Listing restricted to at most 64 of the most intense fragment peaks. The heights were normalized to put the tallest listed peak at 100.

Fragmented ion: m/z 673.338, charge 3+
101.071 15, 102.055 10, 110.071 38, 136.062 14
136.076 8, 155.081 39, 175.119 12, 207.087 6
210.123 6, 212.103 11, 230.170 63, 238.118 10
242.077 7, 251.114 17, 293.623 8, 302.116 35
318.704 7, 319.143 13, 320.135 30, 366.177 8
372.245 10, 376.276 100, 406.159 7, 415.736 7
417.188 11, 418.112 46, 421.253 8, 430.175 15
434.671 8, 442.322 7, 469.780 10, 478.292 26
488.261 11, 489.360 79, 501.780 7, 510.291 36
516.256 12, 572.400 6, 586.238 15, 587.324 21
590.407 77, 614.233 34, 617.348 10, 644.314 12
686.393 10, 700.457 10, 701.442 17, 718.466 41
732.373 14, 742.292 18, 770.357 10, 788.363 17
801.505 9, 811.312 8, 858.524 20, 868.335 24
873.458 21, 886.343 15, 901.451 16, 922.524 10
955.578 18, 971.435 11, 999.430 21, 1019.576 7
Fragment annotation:
- 376.276: y1
- 489.360: y2
- 590.407: y3
- 718.466: y4
- 922.524: y6
- 1019.576: y7
- 510.291: y7++
- 251.114: b2
- 418.112: b3
- 614.233: b5
- 742.292: b6
- 886.343: b8
- 999.430: b9
- 572.400: y3-H2O
- 700.457: y4-H2O
- 701.442: y4-NH3
- 801.505: y5-CH4SO
- 858.524: y6-CH4SO
- 955.578: y7-CH4SO
- 478.292: y7-CH4SO++
- 501.780: y7-NH3++
- 320.135: b3-H3PO4
- 417.188: b4-H3PO4
- 516.256: b5-H3PO4
- 644.314: b6-H3PO4
- 811.312: b7-H2O
- 366.177: b7-H3PO4++
- 406.159: b7-H2O++
- 788.363: b8-H3PO4
- 868.335: b8-H2O
- 434.671: b8-H2O++
- 901.451: b9-H3PO4
- 586.238: a5
- 971.435: a9
- 155.081: internal PG
- 302.116: internal PGM(ox)
- 430.175: internal PGM(ox)Q
- 101.071: imm Q
- 110.071: imm H
- 230.170: tag ion
Potential peptides: {"(ac)-AHS(ph)PVQSGLPGM(ox)QTLK(tmt)": "secure"}
Theoretical neutral mass: 2016.9907 Da
Share of listed intensity explained: 80%
Cleavages seen: 11 of 15
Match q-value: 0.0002
Protein: Serine/threonine-protein kinase 24 (Stk24, B0LT89)
Position in protein: 2-17
Precursor neutral mass: 2016.992 Da
Residues the ladder does not order: A1-H2, P4-V5, S7-G8, G11-M12

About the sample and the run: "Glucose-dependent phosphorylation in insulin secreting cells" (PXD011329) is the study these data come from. Sample organism: Rattus norvegicus. Experimental condition: strain: INS-1E; material: cell lysate; medium: Krebs-Ringer bicarbonate HEPES buffer; extract: TiO2 phosphopeptide-enriched; multiplexed conditions: high glucose 16.7 mM and low glucose 2.5 mM at 5, 30 and 60 min. Proteolysis was carried out with trypsin. MS/MS acquired on LTQ Orbitrap Elite.